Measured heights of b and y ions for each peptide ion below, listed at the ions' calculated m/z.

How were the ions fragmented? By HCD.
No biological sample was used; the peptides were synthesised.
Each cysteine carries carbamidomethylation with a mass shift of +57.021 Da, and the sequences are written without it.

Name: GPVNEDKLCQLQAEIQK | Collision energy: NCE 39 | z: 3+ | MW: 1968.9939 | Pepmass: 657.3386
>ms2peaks
147.1128 [16] y1
155.0815 [100] b2
254.1499 [11] b3
259.1526 [3] y4^2
275.1714 [22] y2
368.1928 [4] b4
388.2554 [19] y3
497.2354 [2] b5
517.2980 [11] y4
588.3351 [21] y5
612.2624 [3] b6
679.8766 [2] y11^2
716.3937 [10] y6
737.3901 [1] y12^2
740.3574 [2] b7
829.4778 [9] y7
853.4414 [2] b8
858.9329 [1] y14^2
957.5364 [3] y8
1117.5670 [8] y9
1141.5306 [1] b10
1230.6511 [3] y10

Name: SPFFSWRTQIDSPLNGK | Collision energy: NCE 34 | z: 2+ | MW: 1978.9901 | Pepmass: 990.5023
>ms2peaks
147.1128 [21] y1
185.0921 [15] b2
204.1343 [40] y2
318.1772 [48] y3
332.1605 [27] b3
479.2289 [12] b4
528.3140 [52] y5
569.2775 [11] b9^2
615.3461 [30] y6
683.3329 [9] b11^2
730.3730 [11] y7
908.4413 [18] b7
1137.5476 [15] b9
1250.6317 [15] b10
1365.6586 [100] b11
1452.6907 [35] b12
1662.8275 [12] b14

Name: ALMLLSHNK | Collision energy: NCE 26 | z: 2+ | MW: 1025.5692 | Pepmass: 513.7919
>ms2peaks
147.1128 [5] y1
185.1284 [55] b2
261.1557 [15] y2
316.1689 [42] b3
356.2110 [4] y6^2
398.2146 [13] y3
421.7313 [67] y7^2
429.2530 [19] b4
478.2733 [20] y8^2
485.2467 [46] y4
542.3371 [5] b5
598.3307 [74] y5
629.3691 [1] b6
711.4148 [76] y6
766.4280 [2] b7
842.4553 [100] y7
880.4709 [4] b8

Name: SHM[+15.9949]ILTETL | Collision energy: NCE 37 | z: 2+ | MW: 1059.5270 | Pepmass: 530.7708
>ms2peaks
132.1019 [67] y1
225.0982 [67] b2
233.1496 [58] y2
350.1783 [7] b6^2
372.1336 [100] b3
485.2177 [83] b4
598.3018 [30] b5
699.3494 [12] b6
828.3920 [5] b7

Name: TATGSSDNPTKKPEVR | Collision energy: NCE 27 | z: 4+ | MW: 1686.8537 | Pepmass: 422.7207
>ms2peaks
173.0921 [60] b2
175.1190 [5] y1
250.6450 [10] y4^2
274.1397 [4] b3
274.1874 [26] y2
314.6925 [4] y5^2
318.8625 [27] y8^3
356.8769 [10] y9^3
378.7400 [7] y6^2
395.2192 [1] y10^3
403.2299 [4] y3
424.2299 [9] y11^3
429.2638 [12] y7^2
453.2405 [22] y12^3
472.2477 [30] y13^3
477.7902 [60] y8^2
500.2827 [34] y4
505.9302 [48] y14^3
529.6093 [2] y15^3
534.8116 [26] y9^2
592.3251 [24] y10^2
620.2522 [2] b7
628.3777 [15] y5
635.8411 [62] y11^2
679.3572 [93] y12^2
707.8679 [100] y13^2
756.4727 [5] y6
758.3917 [3] y14^2
857.5203 [2] y7
954.5731 [3] y8

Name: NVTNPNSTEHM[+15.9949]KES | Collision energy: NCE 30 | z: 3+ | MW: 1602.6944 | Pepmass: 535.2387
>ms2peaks
214.1186 [26] b2
315.1663 [4] b3
324.1445 [1] y5^2
363.1874 [5] y3
510.2228 [4] y4
539.7271 [3] y9^2
547.7467 [2] b10^2
588.2535 [100] y10^2
645.2750 [19] y11^2
647.2817 [6] y5
695.7988 [47] y12^2
745.3330 [2] y13^2
776.3243 [3] y6
877.3720 [3] y7
964.4041 [8] y8
1078.4470 [3] y9
1175.4998 [16] y10

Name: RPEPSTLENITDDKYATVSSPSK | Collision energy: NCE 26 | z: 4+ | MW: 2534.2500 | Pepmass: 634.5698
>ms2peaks
147.1128 [3] y1
234.1448 [1] y2
254.1611 [5] b2
302.6687 [3] y6^2
331.1976 [9] y3
353.1925 [2] y7^2
383.2037 [6] b3
391.2138 [4] b7^2
418.2296 [6] y4
455.7351 [11] b8^2
505.2617 [27] y5
512.7565 [18] b9^2
534.2902 [3] y10^2
567.2885 [7] b5
569.2986 [12] b10^2
591.8037 [10] y11^2
604.3301 [10] y6
619.8224 [4] b11^2
649.3171 [14] y12^2
668.3362 [40] b6
699.8410 [100] y13^2
705.3777 [17] y7
756.3831 [20] y14^2
761.3727 [2] y21^3
776.4149 [9] y8
781.4203 [27] b7
798.8969 [3] b14^2
813.4045 [42] y15^2
877.9258 [23] y16^2
880.4285 [6] b15^2
910.4629 [16] b8
915.9471 [5] b16^2
934.4678 [5] y17^2
939.4782 [7] y9
966.4709 [4] b17^2
1024.5059 [26] b9
1067.5731 [1] y10
1137.5898 [2] b10
1182.6001 [1] y11

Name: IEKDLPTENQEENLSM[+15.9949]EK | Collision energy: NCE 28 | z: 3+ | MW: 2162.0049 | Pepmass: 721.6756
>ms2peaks
147.1128 [11] y1
243.1339 [30] b2
276.1554 [15] y2
312.1571 [1] y5^2
348.7000 [4] b6^2
371.2289 [5] b3
399.2238 [2] b7^2
423.1908 [20] y3
433.6998 [2] y7^2
463.7451 [8] b8^2
486.2558 [34] b4
510.2228 [82] y4
520.7666 [16] b9^2
562.2504 [6] y9^2
584.7958 [23] b10^2
599.3399 [100] b5
619.2719 [13] y10^2
623.3069 [33] y5
649.3171 [16] b11^2
696.3926 [7] b6
713.8384 [8] b12^2
734.3170 [4] y12^2
737.3498 [62] y6
770.8599 [5] b13^2
782.8434 [80] y13^2
797.4404 [18] b7
827.4020 [6] b14^2
839.3854 [5] y14^2
866.3924 [90] y7
870.9180 [2] b15^2
926.4829 [37] b8
944.4357 [4] b16^2
960.9464 [21] y16^2
995.4350 [79] y8
1008.9570 [4] b17^2
1025.4677 [8] y17^2
1040.5259 [13] b9
1123.4935 [11] y9
1168.5845 [6] b10
1237.5365 [11] y10
1366.5791 [4] y11

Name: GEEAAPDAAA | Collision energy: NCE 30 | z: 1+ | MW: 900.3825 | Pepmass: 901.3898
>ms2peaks
187.0713 [13] b2
232.1292 [4] y3
316.1139 [9] b3
347.1561 [2] y4
387.1510 [12] b4
444.2089 [100] y5
458.1881 [12] b5
515.2460 [10] y6
555.2409 [2] b6
670.2679 [6] b7
741.3050 [9] b8
812.3421 [5] b9

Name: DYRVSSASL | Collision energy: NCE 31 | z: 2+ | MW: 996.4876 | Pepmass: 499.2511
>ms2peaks
132.1019 [66] y1
219.1339 [88] y2
279.0975 [1] b2
290.1711 [2] y3
354.6692 [2] b6^2
377.2031 [2] y4
390.1878 [3] b7^2
433.7038 [8] b8^2
435.1987 [10] b3
534.2671 [7] b4
621.2991 [14] b5
708.3311 [28] b6
719.4046 [5] y7
779.3682 [100] b7
866.4003 [78] b8

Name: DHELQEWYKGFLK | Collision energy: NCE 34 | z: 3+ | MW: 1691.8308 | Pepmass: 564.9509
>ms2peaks
147.1128 [54] y1
253.0931 [100] b2
260.1969 [15] y2
296.6945 [4] y5^2
312.1428 [3] b5^2
376.6641 [2] b6^2
378.2262 [8] y6^2
382.1357 [49] b3
407.2653 [4] y3
464.2867 [33] y4
469.7038 [2] b7^2
471.2658 [11] y7^2
495.2198 [26] b4
535.7871 [2] y8^2
592.3817 [29] y5
599.8164 [5] y9^2
623.2784 [20] b5
643.7936 [10] b10^2
656.3585 [9] y10^2
717.3279 [5] b11^2
720.8797 [15] y11^2
752.3210 [30] b6
755.4450 [29] y6
773.8699 [1] b12^2
938.4003 [8] b7
941.5244 [10] y7
1070.5669 [6] y8
1101.4636 [5] b8
1198.6255 [1] y9

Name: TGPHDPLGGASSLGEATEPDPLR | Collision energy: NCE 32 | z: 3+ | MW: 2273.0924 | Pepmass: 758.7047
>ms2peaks
159.0764 [2] b2
175.1190 [12] y1
256.1292 [1] b3
299.1714 [5] y5^2
385.2558 [100] y3
388.1903 [1] b8^2
393.1881 [3] b4
416.7010 [8] b9^2
452.2196 [16] b10^2
495.7356 [7] b11^2
500.2827 [3] y4
508.2150 [21] b5
539.2516 [4] b12^2
595.7936 [1] b13^2
597.3355 [67] y5
605.2678 [1] b6
624.3044 [5] b14^2
688.8257 [4] b15^2
718.3519 [13] b7
724.3442 [2] b16^2
726.3781 [17] y6
775.3734 [8] b8
827.4258 [39] y7
832.3948 [17] b9
898.4629 [28] y8
903.4319 [17] b10
990.4639 [7] b11
1027.5055 [12] y9
1077.4960 [10] b12
1084.5270 [52] y10
1190.5801 [5] b13
1197.6110 [5] y11
1247.6014 [4] b14
1284.6431 [2] y12
1376.6440 [2] b15